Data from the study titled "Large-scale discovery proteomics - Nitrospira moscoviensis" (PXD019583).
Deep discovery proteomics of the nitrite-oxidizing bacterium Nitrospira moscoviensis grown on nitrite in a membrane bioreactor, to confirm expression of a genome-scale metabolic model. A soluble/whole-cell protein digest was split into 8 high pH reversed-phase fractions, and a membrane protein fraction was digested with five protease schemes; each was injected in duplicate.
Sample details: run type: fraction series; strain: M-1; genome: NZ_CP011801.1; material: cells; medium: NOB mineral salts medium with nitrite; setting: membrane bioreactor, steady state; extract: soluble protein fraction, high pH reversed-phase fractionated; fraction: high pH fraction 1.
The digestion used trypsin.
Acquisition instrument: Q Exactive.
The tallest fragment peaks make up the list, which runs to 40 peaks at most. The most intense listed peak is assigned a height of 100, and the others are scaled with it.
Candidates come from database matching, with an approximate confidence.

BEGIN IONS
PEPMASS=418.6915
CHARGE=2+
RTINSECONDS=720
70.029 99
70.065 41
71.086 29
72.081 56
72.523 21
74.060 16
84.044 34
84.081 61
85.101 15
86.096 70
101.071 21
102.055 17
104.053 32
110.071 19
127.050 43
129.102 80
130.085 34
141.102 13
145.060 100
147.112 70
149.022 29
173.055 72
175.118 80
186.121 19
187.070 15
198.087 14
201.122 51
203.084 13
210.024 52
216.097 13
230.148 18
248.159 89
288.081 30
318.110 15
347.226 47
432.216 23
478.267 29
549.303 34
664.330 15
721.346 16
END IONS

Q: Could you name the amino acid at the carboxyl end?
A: It is lysine (K).

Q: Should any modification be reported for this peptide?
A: Yes, namely deamidation on N1.

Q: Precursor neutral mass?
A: Multiplying (m/z − 1.00728) by 2 gives a neutral mass of 835.368 Da.

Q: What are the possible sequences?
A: N(deam)GDAMVTK
Match confidence: very strong

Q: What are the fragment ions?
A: 145.060 -> a2 | 248.159 -> y2 | 129.102 -> y1-H2O | 173.055 -> b2 | 147.112 -> y1 | 84.081 -> immonium K-NH3 | 72.081 -> immonium V | 201.122 -> internal VT | 347.226 -> y3 | 549.303 -> y5 | 130.085 -> y1-NH3 | 104.053 -> immonium M | 288.081 -> b3 | 478.267 -> y4 | 230.148 -> y2-H2O | 721.346 -> y7 | 74.060 -> immonium T | 318.110 -> internal DAM | 664.330 -> y6 | 187.070 -> internal DA | 203.084 -> internal AM

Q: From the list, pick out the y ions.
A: y1, y2, y3, y4, y5, y6 and y7.

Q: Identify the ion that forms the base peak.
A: m/z 145.060 is assigned as a2, that is, the first 2 residues (NG), charge 1+, minus CO.

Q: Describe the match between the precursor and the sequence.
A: The mass error is -7.3 ppm, as the calculated m/z is 418.6946.

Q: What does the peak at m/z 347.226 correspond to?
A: Identity of m/z 347.226: y3 - the last 3 residues (VTK), charge 1+.